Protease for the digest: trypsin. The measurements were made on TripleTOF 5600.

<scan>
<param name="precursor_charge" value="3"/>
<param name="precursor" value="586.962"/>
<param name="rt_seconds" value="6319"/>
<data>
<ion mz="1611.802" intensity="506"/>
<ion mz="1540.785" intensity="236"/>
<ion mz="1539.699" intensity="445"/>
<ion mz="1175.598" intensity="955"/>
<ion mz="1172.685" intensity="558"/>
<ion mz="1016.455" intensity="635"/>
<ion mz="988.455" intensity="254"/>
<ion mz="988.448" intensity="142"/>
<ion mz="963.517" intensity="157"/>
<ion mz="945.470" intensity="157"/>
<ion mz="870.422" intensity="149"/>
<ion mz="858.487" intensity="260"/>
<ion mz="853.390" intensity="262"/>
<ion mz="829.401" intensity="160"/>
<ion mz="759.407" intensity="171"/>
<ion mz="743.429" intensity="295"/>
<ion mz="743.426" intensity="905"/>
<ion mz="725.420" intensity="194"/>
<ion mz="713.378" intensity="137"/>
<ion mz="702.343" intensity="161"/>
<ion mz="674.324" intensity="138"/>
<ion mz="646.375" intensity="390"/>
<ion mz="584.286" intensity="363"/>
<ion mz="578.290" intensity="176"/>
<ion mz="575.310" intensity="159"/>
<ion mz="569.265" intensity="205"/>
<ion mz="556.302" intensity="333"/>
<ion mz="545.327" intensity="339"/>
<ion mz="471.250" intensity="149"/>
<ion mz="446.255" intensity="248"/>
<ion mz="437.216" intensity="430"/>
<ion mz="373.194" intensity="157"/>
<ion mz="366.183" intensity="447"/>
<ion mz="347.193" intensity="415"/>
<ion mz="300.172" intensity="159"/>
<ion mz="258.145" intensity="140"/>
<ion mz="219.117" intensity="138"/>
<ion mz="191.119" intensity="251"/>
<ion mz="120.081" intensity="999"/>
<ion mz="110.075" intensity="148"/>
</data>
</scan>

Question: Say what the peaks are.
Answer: 120.081: imm(F); 1175.598: y(11); 1016.455: b(9); 1611.802: y(15); 437.216: ADIH internal; 347.193: y(3); 646.375: y(6); 584.286: b(5); 545.327: y(5); 743.429: y(7); 853.390: b(8); 988.455: a(9); 191.119: a(2); 446.255: y(4); 1540.785: y(14); 725.420: y(7)-H2O; 963.517: y(9); 258.145: y(2)-H2O; 219.117: b(2); 713.378: y(13)++

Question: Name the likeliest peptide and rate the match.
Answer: FADIHPDGYPTVVAEK (confidence 99%)

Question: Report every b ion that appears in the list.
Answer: b2, b5, b8 and b9.

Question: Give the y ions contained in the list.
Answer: y3, y4, y5, y6, y7, y9, y11, y13, y14 and y15.

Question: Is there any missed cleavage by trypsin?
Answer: None.